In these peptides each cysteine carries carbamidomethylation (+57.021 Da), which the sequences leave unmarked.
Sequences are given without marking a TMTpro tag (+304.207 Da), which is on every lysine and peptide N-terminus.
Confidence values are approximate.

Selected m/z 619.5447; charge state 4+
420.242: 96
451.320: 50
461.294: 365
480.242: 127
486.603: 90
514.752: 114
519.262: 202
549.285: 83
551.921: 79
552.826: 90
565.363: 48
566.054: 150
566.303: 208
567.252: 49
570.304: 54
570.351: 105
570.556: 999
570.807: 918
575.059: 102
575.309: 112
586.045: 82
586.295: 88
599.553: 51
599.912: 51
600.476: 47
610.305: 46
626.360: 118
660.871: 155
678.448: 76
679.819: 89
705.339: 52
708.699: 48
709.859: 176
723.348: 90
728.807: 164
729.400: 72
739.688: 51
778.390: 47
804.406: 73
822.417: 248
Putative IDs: {"DESSVHS(ph)FNS(ph)SRLNK": "probable", "DESSVHS(ph)FNSS(ph)RLNK": "unlikely"}
The fragments leave the site open.
Elemental formula: C86[13C]14H163N25[15N]4O39P2
Precursor error: +0.3 ppm
Cleavages seen: 9 of 14
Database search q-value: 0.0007
Protein: Polyadenylate-binding protein-interacting protein 1, putative (PF3D7_1107300, Q8IIS9)
Order not shown by the fragments: S7-S10, S11-R12
Peak labels for the first candidate: 461.294 -> y5++; 822.417 -> b5; 709.859 -> y9-H3PO4++; 728.807 -> b10-H3PO4++; 480.242 -> b6++; 626.360 -> y8-H3PO4++; 514.752 -> b7-H3PO4++; 420.242 -> b1; 552.826 -> y7-H3PO4++; 723.348 -> b4; 549.285 -> b2; 551.921 -> y10+++; 678.448 -> y3; 804.406 -> b5-H2O; 705.339 -> b4-H2O; 599.912 -> b12+++; 451.320 -> y1; 565.363 -> y2; 778.390 -> y10-H3PO4++

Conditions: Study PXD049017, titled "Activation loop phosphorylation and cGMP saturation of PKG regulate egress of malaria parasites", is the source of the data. Origin (species): Plasmodium falciparum 3D7. Experimental condition: strain: 3D7; material: schizonts; treatment: compound 2 for 2 h then washout for 15 min; extract: phosphopeptides (SMOAC TiO2 and Fe-NTA), high pH reversed-phase fraction; tmt mix: PKG-GFP control, pkg T695A and pkg T695E lines (rapamycin treated), 3 biological x 2 technical replicates; fraction: 4. Proteins were subjected to digestion with trypsin. The mass spectrometer used was Orbitrap Eclipse, with CID as the fragmentation method.